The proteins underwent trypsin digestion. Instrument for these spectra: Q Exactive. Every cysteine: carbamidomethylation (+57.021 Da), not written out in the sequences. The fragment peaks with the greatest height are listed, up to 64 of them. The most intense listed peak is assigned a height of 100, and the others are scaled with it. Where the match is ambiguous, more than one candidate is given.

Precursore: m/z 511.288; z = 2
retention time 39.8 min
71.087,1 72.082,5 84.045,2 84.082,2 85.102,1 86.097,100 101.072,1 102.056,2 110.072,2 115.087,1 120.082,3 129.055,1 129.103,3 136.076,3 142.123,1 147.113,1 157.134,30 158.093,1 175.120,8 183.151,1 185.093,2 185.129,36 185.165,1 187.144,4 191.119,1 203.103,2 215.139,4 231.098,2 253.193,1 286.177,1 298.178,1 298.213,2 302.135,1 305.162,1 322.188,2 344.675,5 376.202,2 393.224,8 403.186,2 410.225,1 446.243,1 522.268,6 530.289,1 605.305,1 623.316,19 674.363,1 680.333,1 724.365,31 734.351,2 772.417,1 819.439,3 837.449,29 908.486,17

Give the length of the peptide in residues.
9 residues long.

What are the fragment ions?
175.120: y1 +R | 322.188: y2 +F | 393.224: y3 +A | 522.268: y4 +E | 623.316: y5 +T | 724.365: y6 +T | 837.449: y7 +L | 908.486: y8 +A | 185.129: b2 +IA | 298.213: b3 +L | 158.093: y1-NH3 | 305.162: y2-NH3 | 376.202: y3-NH3 | 605.305: y5-H2O | 819.439: y7-H2O | 410.225: y7-H2O++ | 157.134: a2 | 185.093: int. TT-H2O | 187.144: int. LT-CO | 203.103: int. TT | 215.139: int. LT | 231.098: int. TE | 286.177: int. ALT | 302.135: int. TEA | 403.186: int. TTEA | 84.045: imm. E-H2O | 86.097: imm. L/I | 102.056: imm. E | 120.082: imm. F

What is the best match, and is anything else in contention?
1) IALTTEAFR [99%]

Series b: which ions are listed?
b2 and b3.

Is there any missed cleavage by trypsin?
There are none.

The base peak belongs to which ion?
Assignment for m/z 86.097: imm. L/I, i.e. the immonium ion of leucine or isoleucine.

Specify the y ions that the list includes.
y1, y2, y3, y4, y5, y6, y7 and y8.